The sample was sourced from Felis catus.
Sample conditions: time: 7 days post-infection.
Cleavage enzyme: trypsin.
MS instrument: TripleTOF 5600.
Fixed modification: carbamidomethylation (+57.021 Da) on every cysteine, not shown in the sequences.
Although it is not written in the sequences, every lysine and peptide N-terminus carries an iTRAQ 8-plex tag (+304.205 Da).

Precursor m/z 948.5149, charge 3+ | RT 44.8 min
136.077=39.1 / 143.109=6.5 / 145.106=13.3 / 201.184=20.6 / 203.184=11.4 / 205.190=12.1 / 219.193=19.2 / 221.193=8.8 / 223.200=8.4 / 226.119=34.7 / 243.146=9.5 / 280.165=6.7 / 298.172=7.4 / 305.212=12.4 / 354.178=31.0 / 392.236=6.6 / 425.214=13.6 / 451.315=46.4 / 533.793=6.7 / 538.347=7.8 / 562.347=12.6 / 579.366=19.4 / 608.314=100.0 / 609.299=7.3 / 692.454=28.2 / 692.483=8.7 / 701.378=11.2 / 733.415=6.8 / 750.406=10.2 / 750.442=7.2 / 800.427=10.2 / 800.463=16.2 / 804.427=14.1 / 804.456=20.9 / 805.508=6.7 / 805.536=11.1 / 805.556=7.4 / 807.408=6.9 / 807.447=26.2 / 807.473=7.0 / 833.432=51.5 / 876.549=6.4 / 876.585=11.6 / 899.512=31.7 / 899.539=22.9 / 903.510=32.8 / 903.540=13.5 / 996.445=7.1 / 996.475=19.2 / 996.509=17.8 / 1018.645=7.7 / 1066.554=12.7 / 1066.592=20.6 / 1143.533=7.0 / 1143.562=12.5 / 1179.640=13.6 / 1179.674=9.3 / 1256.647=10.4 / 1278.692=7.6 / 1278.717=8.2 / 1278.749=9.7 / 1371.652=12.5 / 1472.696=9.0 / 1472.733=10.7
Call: STDPQYFLDTPQQAAAILQK - near certain, 99%
Modified residues: only the fixed ones; Monoisotopic mass: 2842.5326 Da; Mass error: -3.4 ppm; Matched intensity: 41%; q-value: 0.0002; Protein: Hydroxypyruvate isomerase (putative) (HYI, A0ABI8AF89); Position in protein: 242-261; Organism: Felis catus; Measured neutral mass: 2842.523 Da; Order taken from the database: T2-D3, P4-Q5, P11-Q13
Identified fragments: {"136.08": "Y immonium", "305.21": "tag ion", "392.24": "b1", "425.21": "internal PQQA", "451.32": "y1", "562.35": "y2-NH3", "579.37": "y2", "608.31": "b3", "692.45": "y3", "805.54": "y4", "833.43": "b5", "876.59": "y5", "996.51": "b6", "1018.65": "y7", "1143.56": "b7", "1256.65": "b8", "1371.65": "b9", "1472.73": "b10"}